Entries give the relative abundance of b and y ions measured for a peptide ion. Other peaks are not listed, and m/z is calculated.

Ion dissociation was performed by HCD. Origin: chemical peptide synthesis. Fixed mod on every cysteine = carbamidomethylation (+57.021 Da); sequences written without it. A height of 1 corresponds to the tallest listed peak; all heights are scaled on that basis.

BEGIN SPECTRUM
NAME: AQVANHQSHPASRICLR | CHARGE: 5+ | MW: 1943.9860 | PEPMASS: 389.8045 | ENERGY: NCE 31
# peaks
> 175.119 -> I=0.23 y(1)
> 200.103 -> I=0.11 b(2)
> 288.203 -> I=0.03 y(2)
> 324.852 -> I=0.25 y(8)+++
> 370.538 -> I=0.01 y(9)+++
> 402.729 -> I=0.10 y(6)++
> 438.248 -> I=0.42 y(7)++
> 448.234 -> I=0.06 y(3)
> 462.232 -> I=0.01 b(13)+++
> 486.774 -> I=1.00 y(8)++
> 487.921 -> I=0.17 y(12)+++
> 525.936 -> I=0.03 y(13)+++
> 549.615 -> I=0.05 y(14)+++
> 555.303 -> I=0.09 y(9)++
> 561.318 -> I=0.05 y(4)
> 598.819 -> I=0.28 y(10)++
> 662.849 -> I=0.30 y(11)++
> 731.378 -> I=0.04 y(12)++
END SPECTRUM

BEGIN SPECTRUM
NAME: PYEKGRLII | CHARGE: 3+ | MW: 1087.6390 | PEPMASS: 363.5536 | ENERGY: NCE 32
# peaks
> 132.102 -> I=0.76 y(1)
> 245.186 -> I=0.08 y(2)
> 261.123 -> I=0.31 b(2)
> 350.247 -> I=0.12 y(6)++
> 366.195 -> I=1.00 b(6)++
> 390.166 -> I=0.12 b(3)
> 422.737 -> I=0.37 b(7)++
> 479.279 -> I=0.08 b(8)++
> 496.300 -> I=0.18 y(8)++
> 514.371 -> I=0.06 y(4)
> 571.393 -> I=0.70 y(5)
> 699.488 -> I=0.72 y(6)
> 731.383 -> I=0.15 b(6)
> 828.530 -> I=0.28 y(7)
> 844.468 -> I=0.17 b(7)
END SPECTRUM

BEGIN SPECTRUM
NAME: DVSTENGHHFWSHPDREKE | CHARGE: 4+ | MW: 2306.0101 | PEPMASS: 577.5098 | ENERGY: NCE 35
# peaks
> 148.060 -> I=0.36 y(1)
> 203.103 -> I=0.05 y(3)++
> 215.103 -> I=0.53 b(2)
> 276.155 -> I=0.10 y(2)
> 302.135 -> I=0.07 b(3)
> 387.193 -> I=0.35 y(6)++
> 405.198 -> I=0.02 y(3)
> 455.723 -> I=0.19 y(7)++
> 489.207 -> I=0.03 b(9)++
> 489.897 -> I=0.03 y(11)+++
> 499.239 -> I=0.09 y(8)++
> 535.583 -> I=0.06 y(12)+++
> 554.590 -> I=0.04 y(13)+++
> 561.299 -> I=0.17 y(4)
> 592.278 -> I=0.15 y(9)++
> 592.605 -> I=0.20 y(14)+++
> 635.619 -> I=0.19 y(15)+++
> 665.812 -> I=0.17 y(10)++
> 669.302 -> I=0.29 y(16)+++
> 676.326 -> I=0.08 y(5)
> 698.312 -> I=0.95 y(17)+++
> 734.342 -> I=0.31 y(11)++
> 773.379 -> I=1.00 y(6)
> 802.871 -> I=0.08 y(12)++
> 831.382 -> I=0.14 y(13)++
> 888.404 -> I=0.18 y(14)++
> 910.438 -> I=0.10 y(7)
> 952.925 -> I=0.14 y(15)++
> 997.470 -> I=0.11 y(8)
> 1183.549 -> I=0.08 y(9)
> 1330.617 -> I=0.04 y(10)
END SPECTRUM

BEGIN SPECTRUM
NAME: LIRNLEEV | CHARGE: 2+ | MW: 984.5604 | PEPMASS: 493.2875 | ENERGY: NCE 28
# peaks
> 118.086 -> I=0.35 y(1)
> 227.175 -> I=0.06 b(2)
> 247.129 -> I=0.06 y(2)
> 305.705 -> I=0.02 b(5)++
> 370.227 -> I=0.11 b(6)++
> 383.277 -> I=0.05 b(3)
> 434.748 -> I=0.15 b(7)++
> 497.319 -> I=0.08 b(4)
> 610.404 -> I=0.31 b(5)
> 739.446 -> I=1.00 b(6)
> 759.400 -> I=0.22 y(6)
> 868.489 -> I=0.71 b(7)
> 872.484 -> I=0.04 y(7)
END SPECTRUM

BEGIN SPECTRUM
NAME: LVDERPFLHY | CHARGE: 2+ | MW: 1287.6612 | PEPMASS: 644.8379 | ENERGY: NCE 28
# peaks
> 182.081 -> I=0.14 y(1)
> 213.160 -> I=0.11 b(2)
> 319.140 -> I=0.54 y(2)
> 328.187 -> I=0.03 b(3)
> 416.727 -> I=0.03 y(6)++
> 429.229 -> I=0.02 b(7)++
> 432.224 -> I=0.12 y(3)
> 457.229 -> I=0.02 b(4)
> 481.248 -> I=0.36 y(7)++
> 485.771 -> I=0.04 b(8)++
> 538.762 -> I=0.06 y(8)++
> 554.301 -> I=0.79 b(9)++
> 588.296 -> I=0.13 y(9)++
> 613.330 -> I=0.11 b(5)
> 676.345 -> I=0.07 y(5)
> 832.446 -> I=0.04 y(6)
> 857.452 -> I=0.14 b(7)
> 961.489 -> I=0.07 y(7)
> 970.536 -> I=1.00 b(8)
> 1076.516 -> I=0.29 y(8)
> 1107.595 -> I=0.04 b(9)
> 1175.584 -> I=0.06 y(9)
END SPECTRUM

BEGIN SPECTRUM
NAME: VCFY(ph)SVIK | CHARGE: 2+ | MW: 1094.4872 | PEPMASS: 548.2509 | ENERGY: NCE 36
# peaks
> 147.113 -> I=0.43 y(1)
> 260.106 -> I=0.33 b(2)
> 260.197 -> I=0.38 y(2)
> 359.265 -> I=0.13 y(3)
> 407.175 -> I=0.01 b(3)
> 418.701 -> I=0.05 y(6)++
> 446.297 -> I=0.27 y(4)
> 498.717 -> I=0.22 y(7)++
> 650.204 -> I=0.01 b(4)
> 689.327 -> I=0.69 y(5)
> 737.236 -> I=0.09 b(5)
> 836.395 -> I=1.00 y(6)
> 996.426 -> I=0.30 y(7)
END SPECTRUM

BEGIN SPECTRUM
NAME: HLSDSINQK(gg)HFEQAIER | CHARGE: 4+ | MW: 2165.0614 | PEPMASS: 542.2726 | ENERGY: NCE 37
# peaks
> 175.119 -> I=0.35 y(1)
> 209.126 -> I=0.02 y(3)++
> 251.150 -> I=0.79 b(2)
> 304.162 -> I=0.27 y(2)
> 338.182 -> I=0.08 b(3)
> 417.246 -> I=0.32 y(3)
> 453.209 -> I=0.43 b(4)
> 467.241 -> I=0.02 y(10)+++
> 488.283 -> I=0.50 y(4)
> 515.259 -> I=0.25 y(8)++
> 540.241 -> I=1.00 b(5)
> 610.303 -> I=0.02 y(14)+++
> 616.341 -> I=0.39 y(5)
> 636.328 -> I=0.26 y(9)++
> 639.313 -> I=0.03 y(15)+++
> 653.325 -> I=0.12 b(6)
> 700.357 -> I=0.06 y(10)++
> 711.350 -> I=0.06 b(11)++
> 745.384 -> I=0.38 y(6)
> 757.379 -> I=0.19 y(11)++
> 767.368 -> I=0.10 b(7)
> 875.419 -> I=0.08 b(14)++
> 892.452 -> I=0.59 y(7)
> 895.427 -> I=0.04 b(8)
> 958.466 -> I=0.02 y(15)++
> 1029.511 -> I=0.50 y(8)
> 1271.649 -> I=0.05 y(9)
END SPECTRUM

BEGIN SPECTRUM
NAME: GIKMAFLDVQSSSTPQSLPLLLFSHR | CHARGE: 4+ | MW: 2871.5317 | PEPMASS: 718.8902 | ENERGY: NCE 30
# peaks
> 171.113 -> I=0.06 b(2)
> 175.119 -> I=0.08 y(1)
> 299.208 -> I=0.02 b(3)
> 312.178 -> I=0.04 y(2)
> 330.185 -> I=0.01 y(5)++
> 399.210 -> I=0.12 y(3)
> 430.248 -> I=0.05 b(4)
> 438.736 -> I=0.06 b(8)++
> 469.942 -> I=0.09 y(12)+++
> 488.270 -> I=0.03 b(9)++
> 491.795 -> I=0.12 y(8)++
> 501.285 -> I=0.12 b(5)
> 503.624 -> I=0.01 y(13)+++
> 546.278 -> I=0.22 y(4)
> 548.337 -> I=0.01 y(9)++
> 591.853 -> I=0.03 y(10)++
> 595.816 -> I=0.02 b(11)++
> 648.354 -> I=0.20 b(6)
> 655.883 -> I=0.04 y(11)++
> 659.362 -> I=0.21 y(5)
> 704.409 -> I=0.87 y(12)++
> 754.933 -> I=0.13 y(13)++
> 761.438 -> I=0.13 b(7)
> 772.446 -> I=0.14 y(6)
> 798.449 -> I=0.11 y(14)++
> 841.965 -> I=0.16 y(15)++
> 876.465 -> I=0.63 b(8)
> 885.481 -> I=0.36 y(16)++
> 949.510 -> I=0.09 y(17)++
> 975.533 -> I=0.15 b(9)
> 982.583 -> I=1.00 y(8)
> 1095.667 -> I=0.09 y(9)
> 1103.592 -> I=0.03 b(10)
> 1182.699 -> I=0.14 y(10)
> 1407.811 -> I=0.14 y(12)
END SPECTRUM

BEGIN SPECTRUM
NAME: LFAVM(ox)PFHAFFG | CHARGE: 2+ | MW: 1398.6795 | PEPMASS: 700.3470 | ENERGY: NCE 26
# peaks
> 223.108 -> I=0.37 y(2)
> 261.160 -> I=1.00 b(2)
> 332.197 -> I=0.72 b(3)
> 431.265 -> I=0.12 b(4)
> 480.244 -> I=0.04 b(8)++
> 485.218 -> I=0.06 y(8)++
> 515.763 -> I=0.15 b(9)++
> 534.752 -> I=0.13 y(9)++
> 570.271 -> I=0.11 y(10)++
> 578.301 -> I=0.30 b(5)
> 589.297 -> I=0.11 b(10)++
> 643.805 -> I=0.16 y(11)++
> 662.831 -> I=0.11 b(11)++
> 822.393 -> I=0.88 y(7)
> 969.429 -> I=0.61 y(8)
> 1030.518 -> I=0.06 b(9)
> 1068.497 -> I=0.29 y(9)
> 1139.534 -> I=0.69 y(10)
> 1177.586 -> I=0.21 b(10)
> 1286.603 -> I=0.10 y(11)
END SPECTRUM

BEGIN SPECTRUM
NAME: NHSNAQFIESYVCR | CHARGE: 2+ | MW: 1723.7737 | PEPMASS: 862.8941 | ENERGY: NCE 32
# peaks
> 175.119 -> I=0.16 y(1)
> 252.109 -> I=1.00 b(2)
> 335.150 -> I=0.09 y(2)
> 339.141 -> I=0.15 b(3)
> 434.218 -> I=0.06 y(3)
> 453.184 -> I=0.06 b(4)
> 524.221 -> I=0.15 b(5)
> 597.281 -> I=0.06 y(4)
> 652.280 -> I=0.10 b(6)
> 684.313 -> I=0.22 y(5)
> 805.873 -> I=0.10 y(13)++
> 813.356 -> I=0.29 y(6)
> 926.440 -> I=0.29 y(7)
> 1073.508 -> I=0.40 y(8)
> 1201.567 -> I=0.26 y(9)
> 1272.604 -> I=0.18 y(10)
> 1386.647 -> I=0.40 y(11)
> 1473.679 -> I=0.71 y(12)
END SPECTRUM

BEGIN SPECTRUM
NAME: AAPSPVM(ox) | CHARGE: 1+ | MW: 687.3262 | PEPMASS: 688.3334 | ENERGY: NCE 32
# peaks
> 166.053 -> I=0.21 y(1)
> 240.134 -> I=0.02 b(3)
> 265.122 -> I=0.08 y(2)
> 327.166 -> I=0.03 b(4)
> 362.174 -> I=1.00 y(3)
> 424.219 -> I=0.03 b(5)
> 449.206 -> I=0.13 y(4)
> 523.287 -> I=0.04 b(6)
> 546.259 -> I=0.48 y(5)
> 617.296 -> I=0.02 y(6)
END SPECTRUM

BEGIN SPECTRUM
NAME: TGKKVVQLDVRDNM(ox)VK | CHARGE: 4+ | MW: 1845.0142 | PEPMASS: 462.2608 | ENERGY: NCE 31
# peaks
> 147.113 -> I=0.10 y(1)
> 159.076 -> I=0.04 b(2)
> 246.181 -> I=0.02 y(2)
> 257.671 -> I=0.02 b(5)++
> 287.171 -> I=0.01 b(3)
> 307.205 -> I=0.05 b(6)++
> 415.266 -> I=0.03 b(4)
> 427.777 -> I=0.02 b(8)++
> 439.232 -> I=1.00 y(7)++
> 447.261 -> I=0.03 b(12)+++
> 485.290 -> I=0.33 b(9)++
> 496.745 -> I=0.12 y(8)++
> 507.260 -> I=0.03 y(4)
> 514.335 -> I=0.07 b(5)
> 520.624 -> I=0.03 y(13)+++
> 534.287 -> I=0.05 b(14)+++
> 553.287 -> I=0.23 y(9)++
> 563.322 -> I=0.06 y(14)+++
> 582.329 -> I=0.15 y(15)+++
> 613.403 -> I=0.03 b(6)
> 617.316 -> I=0.18 y(10)++
> 622.286 -> I=0.01 y(5)
> 666.851 -> I=0.08 y(11)++
> 716.385 -> I=0.06 y(12)++
> 727.410 -> I=0.05 b(13)++
> 741.462 -> I=0.01 b(7)
> 780.432 -> I=0.04 y(13)++
> 800.927 -> I=0.02 b(14)++
END SPECTRUM